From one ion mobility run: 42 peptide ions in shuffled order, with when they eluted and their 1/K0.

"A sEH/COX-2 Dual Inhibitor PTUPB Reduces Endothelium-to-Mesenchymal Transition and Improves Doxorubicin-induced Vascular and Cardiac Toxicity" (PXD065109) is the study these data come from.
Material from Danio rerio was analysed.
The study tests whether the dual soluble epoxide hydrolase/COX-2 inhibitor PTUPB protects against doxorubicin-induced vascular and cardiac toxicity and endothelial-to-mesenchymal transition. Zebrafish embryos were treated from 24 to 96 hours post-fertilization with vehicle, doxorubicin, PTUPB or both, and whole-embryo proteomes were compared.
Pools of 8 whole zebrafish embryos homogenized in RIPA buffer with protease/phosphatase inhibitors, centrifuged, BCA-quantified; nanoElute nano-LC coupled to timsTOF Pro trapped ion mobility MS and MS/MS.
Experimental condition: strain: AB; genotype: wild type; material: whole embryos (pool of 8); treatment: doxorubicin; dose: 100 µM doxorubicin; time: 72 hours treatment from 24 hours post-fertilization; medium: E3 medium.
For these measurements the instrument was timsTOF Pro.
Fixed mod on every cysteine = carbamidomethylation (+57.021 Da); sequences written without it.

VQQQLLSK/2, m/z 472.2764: 24.6 min, 1/K0 0.816
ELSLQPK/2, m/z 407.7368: 27.9 min, 1/K0 0.757
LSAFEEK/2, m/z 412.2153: 25.7 min, 1/K0 0.749
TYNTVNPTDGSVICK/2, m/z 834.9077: 56.1 min, 1/K0 1.033
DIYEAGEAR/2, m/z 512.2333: 24.3 min, 1/K0 0.791
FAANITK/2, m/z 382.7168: 25.5 min, 1/K0 0.706
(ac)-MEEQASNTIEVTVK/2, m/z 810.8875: 47.8 min, 1/K0 1.097
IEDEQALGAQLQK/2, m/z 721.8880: 56.9 min, 1/K0 0.954
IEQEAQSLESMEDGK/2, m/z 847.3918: 55.7 min, 1/K0 1.026
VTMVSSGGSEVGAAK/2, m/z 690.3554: 55.7 min, 1/K0 0.932
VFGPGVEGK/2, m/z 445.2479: 59.5 min, 1/K0 0.753
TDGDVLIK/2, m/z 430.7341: 28.2 min, 1/K0 0.769
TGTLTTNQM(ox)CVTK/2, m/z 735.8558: 54.3 min, 1/K0 0.970
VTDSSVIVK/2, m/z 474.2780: 25.7 min, 1/K0 0.783
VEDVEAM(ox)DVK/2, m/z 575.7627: 23.2 min, 1/K0 0.865
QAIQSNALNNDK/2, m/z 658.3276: 23.3 min, 1/K0 0.914
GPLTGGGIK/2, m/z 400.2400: 25.8 min, 1/K0 0.739
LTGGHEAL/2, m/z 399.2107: 26.8 min, 1/K0 0.741
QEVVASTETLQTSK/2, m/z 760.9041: 54.6 min, 1/K0 0.987
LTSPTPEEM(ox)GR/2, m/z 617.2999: 54.3 min, 1/K0 0.839
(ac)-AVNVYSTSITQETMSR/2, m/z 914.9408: 51.0 min, 1/K0 1.154
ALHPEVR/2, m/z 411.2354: 26.4 min, 1/K0 0.776
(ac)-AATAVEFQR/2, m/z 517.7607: 43.1 min, 1/K0 0.844
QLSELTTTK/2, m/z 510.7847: 26.1 min, 1/K0 0.820
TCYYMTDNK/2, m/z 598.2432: 25.0 min, 1/K0 0.879
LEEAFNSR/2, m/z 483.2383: 25.2 min, 1/K0 0.800
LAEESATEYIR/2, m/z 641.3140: 58.8 min, 1/K0 0.896
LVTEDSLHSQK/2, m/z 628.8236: 23.1 min, 1/K0 0.940
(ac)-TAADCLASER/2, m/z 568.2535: 35.2 min, 1/K0 0.866
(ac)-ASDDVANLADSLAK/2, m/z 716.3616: 55.2 min, 1/K0 1.001
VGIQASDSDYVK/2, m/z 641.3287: 56.8 min, 1/K0 0.903
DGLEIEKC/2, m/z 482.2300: 55.5 min, 1/K0 0.773
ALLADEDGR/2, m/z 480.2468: 25.8 min, 1/K0 0.808
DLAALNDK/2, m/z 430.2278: 27.3 min, 1/K0 0.746
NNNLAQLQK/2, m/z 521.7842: 25.1 min, 1/K0 0.819
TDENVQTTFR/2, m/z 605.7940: 55.9 min, 1/K0 0.865
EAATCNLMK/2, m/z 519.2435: 25.2 min, 1/K0 0.819
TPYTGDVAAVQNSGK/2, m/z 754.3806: 54.7 min, 1/K0 0.966
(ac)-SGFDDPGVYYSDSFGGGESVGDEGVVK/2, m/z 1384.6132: 55.2 min, 1/K0 1.288
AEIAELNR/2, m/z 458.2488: 27.1 min, 1/K0 0.793
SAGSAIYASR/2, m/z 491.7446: 23.1 min, 1/K0 0.805
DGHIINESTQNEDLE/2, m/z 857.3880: 54.2 min, 1/K0 1.024